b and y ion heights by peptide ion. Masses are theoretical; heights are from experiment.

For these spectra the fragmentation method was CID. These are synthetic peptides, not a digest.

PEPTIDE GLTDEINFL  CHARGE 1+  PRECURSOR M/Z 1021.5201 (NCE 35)
{387.19, 2} [b4]
{393.21, 2} [y3]
{506.30, 7} [y4]
{516.23, 8} [b5]
{629.31, 39} [b6]
{635.34, 2} [y5]
{743.36, 27} [b7]
{750.37, 4} [y6]
{851.41, 7} [y7]
{890.43, 100} [b8]

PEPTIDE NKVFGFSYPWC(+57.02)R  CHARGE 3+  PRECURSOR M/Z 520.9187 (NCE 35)
{175.12, 2} [y1]
{243.15, 2} [b2]
{245.14, 1} [b4^2]
{261.12, 1} [y3^2]
{309.64, 77} [y4^2]
{335.15, 3} [y2]
{342.21, 1} [b3]
{347.19, 1} [b6^2]
{391.18, 19} [y5^2]
{434.69, 4} [y6^2]
{472.24, 45} [b8^2]
{489.28, 3} [b4]
{520.76, 1} [b9^2]
{521.23, 1} [y3]
{536.74, 1} [y8^2]
{546.30, 1} [b5]
{610.27, 3} [y9^2]
{613.80, 1} [b10^2]
{618.28, 100} [y4]
{659.81, 3} [y10^2]
{693.37, 8} [b6]
{693.82, 8} [b11^2]
{780.40, 12} [b7]
{781.35, 11} [y5]
{868.38, 2} [y6]
{943.47, 20} [b8]
{1015.45, 1} [y7]
{1072.47, 1} [y8]

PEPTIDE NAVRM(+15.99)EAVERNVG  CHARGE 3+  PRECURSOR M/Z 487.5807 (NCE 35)
{175.11, 3} [y2]
{186.09, 7} [b2]
{221.13, 1} [b4^2]
{223.13, 1} [y4^2]
{285.16, 9} [b3]
{287.65, 1} [y5^2]
{289.15, 1} [y3]
{294.65, 1} [b5^2]
{337.19, 9} [y6^2]
{359.17, 6} [b6^2]
{372.70, 8} [y7^2]
{394.69, 24} [b7^2]
{441.26, 26} [b4]
{444.22, 23} [b8^2]
{445.25, 10} [y4]
{508.75, 5} [b9^2]
{574.29, 33} [y5]
{586.80, 5} [b10^2]
{588.79, 20} [y10^2]
{638.33, 100} [y11^2]
{643.82, 48} [b11^2]
{673.36, 35} [y6]
{693.35, 5} [b12^2]
{717.33, 6} [b6]
{744.40, 5} [y7]
{788.37, 8} [b7]
{873.44, 1} [y8]
{887.44, 1} [b8]
{1020.48, 1} [y9]

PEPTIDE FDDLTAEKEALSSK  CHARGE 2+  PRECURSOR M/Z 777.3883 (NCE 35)
{234.14, 4} [y2]
{263.10, 7} [b2]
{321.18, 20} [y3]
{378.13, 39} [b3]
{434.26, 15} [y4]
{446.24, 4} [y8^2]
{481.76, 4} [y9^2]
{491.21, 5} [b4]
{505.30, 21} [y5]
{525.24, 1} [b9^2]
{532.29, 13} [y10^2]
{588.83, 41} [y11^2]
{592.26, 8} [b5]
{617.30, 4} [b11^2]
{634.34, 26} [y6]
{646.34, 100} [y12^2]
{660.82, 1} [b12^2]
{663.30, 6} [b6]
{704.34, 19} [b13^2]
{762.44, 44} [y7]
{792.34, 6} [b7]
{891.48, 39} [y8]
{920.44, 3} [b8]
{962.52, 72} [y9]
{1049.48, 15} [b9]
{1063.56, 74} [y10]
{1120.52, 12} [b10]
{1176.65, 6} [y11]
{1233.60, 18} [b11]
{1291.67, 4} [y12]
{1320.63, 9} [b12]
{1406.70, 1} [y13]
{1407.66, 7} [b13]

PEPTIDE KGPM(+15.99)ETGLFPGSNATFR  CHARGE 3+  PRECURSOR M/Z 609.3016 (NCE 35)
{175.12, 1} [y1]
{186.12, 1} [b2]
{215.61, 1} [b4^2]
{280.13, 1} [b5^2]
{283.18, 1} [b3]
{322.19, 1} [y2]
{330.65, 1} [b6^2]
{348.18, 1} [y6^2]
{359.17, 1} [b7^2]
{415.71, 1} [b8^2]
{423.24, 3} [y3]
{425.21, 100} [y8^2]
{430.21, 1} [b4]
{489.24, 16} [b9^2]
{494.27, 2} [y4]
{498.75, 11} [y9^2]
{537.77, 3} [b10^2]
{555.29, 1} [y10^2]
{559.25, 1} [b5]
{566.28, 2} [b11^2]
{583.80, 1} [y11^2]
{660.30, 1} [b6]
{666.82, 1} [b13^2]
{695.35, 2} [y6]
{698.85, 1} [y13^2]
{702.33, 5} [b14^2]
{717.32, 1} [b7]
{752.37, 6} [y7]
{772.36, 1} [y14^2]
{826.39, 1} [b16^2]
{830.41, 13} [b8]
{849.40, 38} [y16^2]
{849.42, 38} [y8]
{977.48, 38} [b9]
{996.49, 1} [y9]
{1074.53, 1} [b10]
{1131.55, 1} [b11]
{1267.64, 1} [y12]

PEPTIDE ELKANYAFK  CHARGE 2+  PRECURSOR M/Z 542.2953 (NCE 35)
{243.13, 5} [b2]
{294.18, 20} [y2]
{357.18, 2} [y6^2]
{365.22, 12} [y3]
{371.23, 2} [b3]
{421.23, 46} [y7^2]
{442.27, 6} [b4]
{469.24, 2} [b8^2]
{477.77, 100} [y8^2]
{528.28, 13} [y4]
{556.31, 1} [b5]
{642.32, 26} [y5]
{713.36, 69} [y6]
{719.37, 1} [b6]
{790.41, 3} [b7]
{841.46, 26} [y7]
{937.48, 16} [b8]
{954.54, 5} [y8]

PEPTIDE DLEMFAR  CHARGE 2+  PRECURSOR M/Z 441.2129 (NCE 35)
{175.12, 5} [y1]
{229.12, 40} [b2]
{246.16, 10} [y2]
{262.64, 1} [y4^2]
{327.16, 5} [y5^2]
{358.16, 27} [b3]
{383.70, 3} [y6^2]
{393.22, 29} [y3]
{489.20, 11} [b4]
{524.26, 55} [y4]
{636.27, 7} [b5]
{653.31, 100} [y5]
{707.31, 5} [b6]
{766.39, 1} [y6]

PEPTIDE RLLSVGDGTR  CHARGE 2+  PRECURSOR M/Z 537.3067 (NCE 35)
{175.12, 6} [y1]
{253.12, 1} [y5^2]
{270.19, 1} [b2]
{276.17, 1} [y2]
{285.19, 1} [b5^2]
{302.66, 1} [y6^2]
{333.19, 67} [y3]
{346.17, 1} [y7^2]
{371.22, 1} [b7^2]
{383.28, 3} [b3]
{402.71, 1} [y8^2]
{448.22, 2} [y4]
{450.25, 2} [b9^2]
{459.26, 1} [y9^2]
{470.31, 3} [b4]
{505.24, 11} [y5]
{569.38, 6} [b5]
{604.30, 2} [y6]
{626.40, 2} [b6]
{691.34, 4} [y7]
{741.43, 100} [b7]
{798.45, 3} [b8]
{804.42, 4} [y8]
{899.49, 6} [b9]
{917.51, 9} [y9]

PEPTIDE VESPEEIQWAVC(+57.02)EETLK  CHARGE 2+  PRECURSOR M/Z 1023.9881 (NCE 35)
{316.15, 1} [b3]
{361.24, 3} [y3]
{413.20, 1} [b4]
{475.24, 1} [y8^2]
{490.29, 5} [y4]
{542.25, 3} [b5]
{568.28, 1} [y9^2]
{619.33, 7} [y5]
{632.31, 1} [y10^2]
{671.29, 8} [b6]
{753.37, 1} [y12^2]
{779.36, 44} [y6]
{784.37, 24} [b7]
{817.89, 2} [y13^2]
{866.42, 100} [y14^2]
{878.43, 37} [y7]
{909.93, 87} [y15^2]
{912.43, 17} [b8]
{949.47, 54} [y8]
{974.45, 6} [y16^2]
{1098.51, 20} [b9]
{1135.55, 47} [y9]
{1169.55, 17} [b10]
{1263.60, 49} [y10]
{1268.62, 22} [b11]
{1376.69, 14} [y11]
{1428.65, 3} [b12]
{1505.73, 8} [y12]
{1557.69, 3} [b13]
{1634.77, 2} [y13]
{1686.73, 3} [b14]
{1731.83, 3} [y14]
{1787.78, 2} [b15]
{1818.86, 2} [y15]
{1900.86, 3} [b16]

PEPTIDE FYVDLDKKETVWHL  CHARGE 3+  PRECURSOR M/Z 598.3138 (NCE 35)
{228.12, 1} [y3^2]
{269.16, 3} [y2]
{311.14, 12} [b2]
{328.18, 1} [y5^2]
{410.21, 2} [b3]
{441.22, 1} [b7^2]
{455.24, 7} [y3]
{456.75, 2} [y7^2]
{505.27, 2} [b8^2]
{520.80, 26} [y8^2]
{525.23, 2} [b4]
{554.31, 12} [y4]
{569.79, 7} [b9^2]
{578.31, 4} [y9^2]
{620.32, 1} [b10^2]
{634.85, 11} [y10^2]
{638.32, 1} [b5]
{655.36, 4} [y5]
{669.85, 1} [b11^2]
{692.37, 28} [y11^2]
{741.90, 100} [y12^2]
{753.35, 5} [b6]
{762.89, 1} [b12^2]
{784.40, 3} [y6]
{823.43, 17} [y13^2]
{831.42, 5} [b13^2]
{881.44, 1} [b7]
{912.49, 2} [y7]
{1009.54, 1} [b8]
{1040.59, 3} [y8]
{1138.58, 1} [b9]
{1155.62, 1} [y9]
{1239.63, 1} [b10]
{1268.70, 1} [y10]
{1524.77, 1} [b12]